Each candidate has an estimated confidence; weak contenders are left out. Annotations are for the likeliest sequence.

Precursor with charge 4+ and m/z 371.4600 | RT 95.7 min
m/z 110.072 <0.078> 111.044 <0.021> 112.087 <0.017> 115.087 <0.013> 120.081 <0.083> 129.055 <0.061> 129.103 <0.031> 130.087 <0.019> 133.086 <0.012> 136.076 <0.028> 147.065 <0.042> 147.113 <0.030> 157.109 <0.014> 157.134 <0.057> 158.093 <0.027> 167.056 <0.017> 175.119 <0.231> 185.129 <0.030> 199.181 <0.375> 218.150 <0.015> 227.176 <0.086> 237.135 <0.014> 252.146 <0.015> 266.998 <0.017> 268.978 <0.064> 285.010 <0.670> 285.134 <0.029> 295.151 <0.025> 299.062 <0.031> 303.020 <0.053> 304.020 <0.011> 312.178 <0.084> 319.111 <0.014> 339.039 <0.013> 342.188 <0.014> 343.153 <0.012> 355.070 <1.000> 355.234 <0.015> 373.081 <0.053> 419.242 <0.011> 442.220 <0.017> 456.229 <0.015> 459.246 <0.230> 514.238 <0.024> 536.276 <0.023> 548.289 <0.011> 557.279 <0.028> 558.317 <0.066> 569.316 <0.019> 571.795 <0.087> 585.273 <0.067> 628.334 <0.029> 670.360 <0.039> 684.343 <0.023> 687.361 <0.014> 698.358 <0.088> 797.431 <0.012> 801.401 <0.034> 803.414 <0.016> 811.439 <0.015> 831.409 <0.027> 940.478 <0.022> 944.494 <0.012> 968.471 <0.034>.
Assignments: 175.119 y1+ +R | 312.178 y2+ +H | 459.246 y3+ +F | 558.317 y4+ +V | 687.361 y5+ +E | 801.401 y6+ +N | 536.276 y8++ +NR | 571.795 y9++ +A | 628.334 y10++ +L | 227.176 b2+ +IL | 157.109 y1-H2O+ | 158.093 y1-NH3+ | 295.151 y2-NH3+ | 442.220 y3-NH3+ | 940.478 y7-NH3+ | 199.181 a2+ | 342.188 internal-ANR | 456.229 internal-ANRN | 514.238 internal-NRNE | 110.072 immonium H | 112.087 immonium R-NH3 | 120.081 immonium F
Likeliest peptide: ILLANRNEVFHR picked at isotope +1, probability 60%; or ILLAN[Deamidated]RNEVFHR, probability 25%
Deamidation and a 13C precursor both add about 1 Da.
Protein match: Glutaryl-CoA dehydrogenase, mitochondrial (GCDH, Q92947)

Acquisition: The sample comes from Homo sapiens. Experimental condition: strain: HEK293T; material: cells; method: Q Exactive, data-dependent MS/MS. The protein sample was treated with trypsin for digestion. Peptide fragmentation: HCD.